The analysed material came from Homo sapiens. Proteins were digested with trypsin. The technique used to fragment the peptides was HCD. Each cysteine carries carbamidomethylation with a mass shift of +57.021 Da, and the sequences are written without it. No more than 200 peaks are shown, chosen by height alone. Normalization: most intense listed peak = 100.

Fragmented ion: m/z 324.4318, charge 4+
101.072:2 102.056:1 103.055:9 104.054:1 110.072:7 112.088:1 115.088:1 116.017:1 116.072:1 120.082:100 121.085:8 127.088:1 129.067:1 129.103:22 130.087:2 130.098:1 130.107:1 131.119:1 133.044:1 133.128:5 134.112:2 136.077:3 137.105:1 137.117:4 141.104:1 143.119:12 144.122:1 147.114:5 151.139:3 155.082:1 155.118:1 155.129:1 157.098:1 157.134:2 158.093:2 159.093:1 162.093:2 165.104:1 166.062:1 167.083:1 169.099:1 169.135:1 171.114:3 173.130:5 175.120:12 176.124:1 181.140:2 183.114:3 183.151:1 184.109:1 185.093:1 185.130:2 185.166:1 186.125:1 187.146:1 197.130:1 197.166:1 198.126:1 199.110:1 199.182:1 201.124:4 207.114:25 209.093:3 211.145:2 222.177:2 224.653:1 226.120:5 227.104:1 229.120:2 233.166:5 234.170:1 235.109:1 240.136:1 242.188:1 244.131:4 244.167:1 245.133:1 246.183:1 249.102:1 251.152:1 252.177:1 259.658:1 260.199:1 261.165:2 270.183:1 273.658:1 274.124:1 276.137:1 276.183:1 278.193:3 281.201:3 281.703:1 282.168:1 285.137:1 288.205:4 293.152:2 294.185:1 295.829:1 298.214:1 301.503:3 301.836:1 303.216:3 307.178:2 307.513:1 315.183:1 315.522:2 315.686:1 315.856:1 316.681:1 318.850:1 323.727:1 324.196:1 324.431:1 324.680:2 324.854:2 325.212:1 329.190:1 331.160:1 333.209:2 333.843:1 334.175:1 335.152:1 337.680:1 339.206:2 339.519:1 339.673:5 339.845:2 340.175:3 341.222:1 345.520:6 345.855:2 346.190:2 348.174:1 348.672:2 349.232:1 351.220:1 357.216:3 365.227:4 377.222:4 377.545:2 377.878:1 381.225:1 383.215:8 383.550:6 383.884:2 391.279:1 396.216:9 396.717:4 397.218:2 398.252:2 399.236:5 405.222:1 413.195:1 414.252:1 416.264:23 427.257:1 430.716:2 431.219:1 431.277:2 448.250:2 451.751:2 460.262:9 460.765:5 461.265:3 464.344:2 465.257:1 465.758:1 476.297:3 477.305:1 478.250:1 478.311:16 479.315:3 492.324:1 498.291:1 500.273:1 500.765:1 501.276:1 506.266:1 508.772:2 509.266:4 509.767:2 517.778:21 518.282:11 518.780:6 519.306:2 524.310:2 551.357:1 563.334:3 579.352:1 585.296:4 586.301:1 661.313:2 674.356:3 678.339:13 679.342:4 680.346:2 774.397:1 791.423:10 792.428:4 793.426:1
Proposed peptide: FLDKLCSQKR
Probability: 99%
PTMs: only the fixed ones | Monoisotopic mass: 1293.6863 Da | Precursor mass error: +9.1 ppm | Explained intensity: 49% | Bonds covered: 9 of 9 | Protein match: Zinc finger and BTB domain-containing protein 14 (ZBTB14, O43829) | Protein's organism: Homo sapiens | Measured neutral mass: 1293.698 Da | Stretches of unproven order: none
Labelled peaks: 175.120 = y1; 303.216 = y2; 431.277 = y3; 259.658 = y4 2+; 678.339 = y5; 339.673 = y5 2+; 791.423 = y6; 396.216 = y6 2+; 460.262 = y7 2+; 307.178 = y7 3+; 517.778 = y8 2+; 345.520 = y8 3+; 383.215 = y9 3+; 158.093 = y1-NH3; 414.252 = y3-NH3; 501.276 = y4-NH3; 661.313 = y5-NH3; 331.160 = y5-NH3 2+; 774.397 = y6-NH3; 451.751 = y7-NH3 2+; 508.772 = y8-H2O 2+; 509.266 = y8-NH3 2+; 244.131 = b4-NH3 2+; 233.166 = a2; 324.431 = p 4+; 201.124 = int(LD-CO); 229.120 = int(LD); 242.188 = int(KL); 274.124 = int(LC); 357.216 = int(LDK); 101.072 = imm. Q; 112.088 = imm. R-NH3; 120.082 = imm. F; 133.044 = imm. C(cam); 121.085 = imm. F iso1; 176.124 = y1 iso1; 234.170 = a2 iso1; 307.513 = y7 3+ iso1; 324.680 = p 4+ iso1; 340.175 = y5 2+ iso1; 345.855 = y8 3+ iso1; 346.190 = y8 3+ iso2; 383.550 = y9 3+ iso1; 383.884 = y9 3+ iso2; 396.717 = y6 2+ iso1; 397.218 = y6 2+ iso2; 460.765 = y7 2+ iso1; 461.265 = y7 2+ iso2; 509.767 = y8-NH3 2+ iso1; 518.282 = y8 2+ iso1; 518.780 = y8 2+ iso2; 679.342 = y5 iso1; 680.346 = y5 iso2; 792.428 = y6 iso1; 793.426 = y6 iso2